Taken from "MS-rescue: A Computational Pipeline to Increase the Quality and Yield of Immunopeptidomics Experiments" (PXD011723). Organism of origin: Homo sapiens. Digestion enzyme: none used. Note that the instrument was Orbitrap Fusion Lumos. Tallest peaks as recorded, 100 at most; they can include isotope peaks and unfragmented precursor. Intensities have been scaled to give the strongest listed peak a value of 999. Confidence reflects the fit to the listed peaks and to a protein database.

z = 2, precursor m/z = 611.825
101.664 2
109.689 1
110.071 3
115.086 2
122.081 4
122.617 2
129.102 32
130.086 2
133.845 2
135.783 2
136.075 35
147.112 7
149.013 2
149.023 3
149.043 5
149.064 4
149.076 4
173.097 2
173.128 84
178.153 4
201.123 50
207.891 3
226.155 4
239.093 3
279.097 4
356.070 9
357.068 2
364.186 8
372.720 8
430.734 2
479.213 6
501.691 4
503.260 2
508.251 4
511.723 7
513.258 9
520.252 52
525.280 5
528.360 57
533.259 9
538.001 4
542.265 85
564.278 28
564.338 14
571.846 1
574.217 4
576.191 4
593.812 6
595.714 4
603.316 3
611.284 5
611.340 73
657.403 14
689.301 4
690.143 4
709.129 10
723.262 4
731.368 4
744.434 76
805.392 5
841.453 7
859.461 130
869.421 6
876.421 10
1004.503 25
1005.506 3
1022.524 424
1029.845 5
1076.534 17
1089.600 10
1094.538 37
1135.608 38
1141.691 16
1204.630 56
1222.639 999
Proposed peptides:
  SLYDSEPRKK (confident)
Mods: none; Elemental formula: C53H87N15O18; Calculated monoisotopic mass: 1221.6354 Da; Share of listed intensity explained: 78%; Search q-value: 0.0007
Annotation: 1222.639 [parent] | 1022.524 [y8] | 859.461 [y7] | 173.128 [a2] | 744.434 [y6] | 528.360 [y4] | 201.123 [b2] | 1135.608 [y9] | 136.075 [imm. Y] | 129.102 [y1-H2O] | 1076.534 [b9] | 657.403 [y5] | 372.720 [y6++] | 364.186 [b3] | 147.112 [y1] | 841.453 [y7-H2O] | 479.213 [b4] | 279.097 [int(YD)] | 603.316 [parent-NH3++] | 130.086 [y1-NH3]